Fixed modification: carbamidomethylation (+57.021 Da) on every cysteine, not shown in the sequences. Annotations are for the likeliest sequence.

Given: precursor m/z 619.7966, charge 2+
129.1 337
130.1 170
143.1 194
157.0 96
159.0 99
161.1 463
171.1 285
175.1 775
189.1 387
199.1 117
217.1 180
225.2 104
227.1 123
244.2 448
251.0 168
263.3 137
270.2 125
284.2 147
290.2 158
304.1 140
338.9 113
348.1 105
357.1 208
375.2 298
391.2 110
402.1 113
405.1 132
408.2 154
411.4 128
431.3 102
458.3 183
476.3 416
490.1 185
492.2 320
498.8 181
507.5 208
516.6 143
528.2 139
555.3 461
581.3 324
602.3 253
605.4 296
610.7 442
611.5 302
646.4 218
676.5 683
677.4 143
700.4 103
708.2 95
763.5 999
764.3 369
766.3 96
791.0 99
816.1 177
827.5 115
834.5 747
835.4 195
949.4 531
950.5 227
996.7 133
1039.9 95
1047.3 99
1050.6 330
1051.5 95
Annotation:
763.5  y7
175.1  y1
834.5  y8
676.5  y6
949.4  y9
161.1  a2
610.7  p-H2O++
476.3  y4
189.1  b2
1050.6  y10
375.2  y3
605.4  y5
171.1  b2-H2O
950.5  y9 isotope
835.4  y8 isotope
458.3  b5-H2O or y4-H2O
290.2  b3
677.4  y6 isotope
405.1  b4
338.9  y6++
1051.5  y10 isotope
Peptide matches:
- TSTDASAETVTR: 0.99
Formula: C48H83N15O23; Precursor error: +0.0 ppm; Matched intensity: 51%; Cleavages seen: 9 of 11; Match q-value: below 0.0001; Taxon: Mycolicibacterium smegmatis; Neutral mass: 1237.579 Da; Order taken from the database: T1-S2, V10-T11

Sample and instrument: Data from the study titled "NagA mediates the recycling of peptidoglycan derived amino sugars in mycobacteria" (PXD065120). The sample analysed here came from Mycolicibacterium smegmatis. Experimental condition: material: whole cells; medium: Middlebrook 7H9; time: mid-exponential phase (OD600 0.8); genotype: wild type. Digestion was done with trypsin. Spectra from Orbitrap Fusion. Expect fragment mass errors of up to 0.5 m/z.